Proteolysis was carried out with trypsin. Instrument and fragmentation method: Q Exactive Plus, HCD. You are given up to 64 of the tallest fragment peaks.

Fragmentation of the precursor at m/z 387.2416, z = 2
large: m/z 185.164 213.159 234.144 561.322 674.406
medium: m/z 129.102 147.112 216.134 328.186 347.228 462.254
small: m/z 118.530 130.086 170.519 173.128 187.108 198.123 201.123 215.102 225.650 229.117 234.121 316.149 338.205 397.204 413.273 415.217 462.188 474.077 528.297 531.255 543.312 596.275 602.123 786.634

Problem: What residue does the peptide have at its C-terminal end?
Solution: Lysine, i.e. K.

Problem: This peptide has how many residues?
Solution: Peptide length = 7 residues.

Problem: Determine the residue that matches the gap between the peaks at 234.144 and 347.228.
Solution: Subtraction gives 113.084, which matches the residue mass of leucine or isoleucine (L/I) (113.084).

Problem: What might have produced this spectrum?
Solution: VLVDISK, 99%

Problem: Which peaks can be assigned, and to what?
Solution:
ion	m/z
y1+	147.11
y2+	234.14
y3+	347.23
y4+	462.25
y5+	561.32
y6+	674.41
b2+	213.16
y1-H2O+	129.10
y1-NH3+	130.09
y2-H2O+	216.13
y5-H2O+	543.31
a2+	185.16
int. IS-CO	173.13
int. VD-CO	187.11
int. IS	201.12
int. VD	215.10
int. DI	229.12
int. DIS	316.15
int. LVD	328.19
int. VDIS	415.22

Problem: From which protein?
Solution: T-complex protein 1 subunit beta (AXG93_1217s1050, A0A176VTZ8), residues 129 to 135; it is shared, with other genes numbering 1.

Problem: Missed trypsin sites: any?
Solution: No.

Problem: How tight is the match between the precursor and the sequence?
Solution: The calculated value is m/z 387.2420, and the resulting error is -1.0 ppm.

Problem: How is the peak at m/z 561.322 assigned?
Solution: At m/z 561.322: y5+, corresponding to the last 5 residues (VDISK), charge 1+.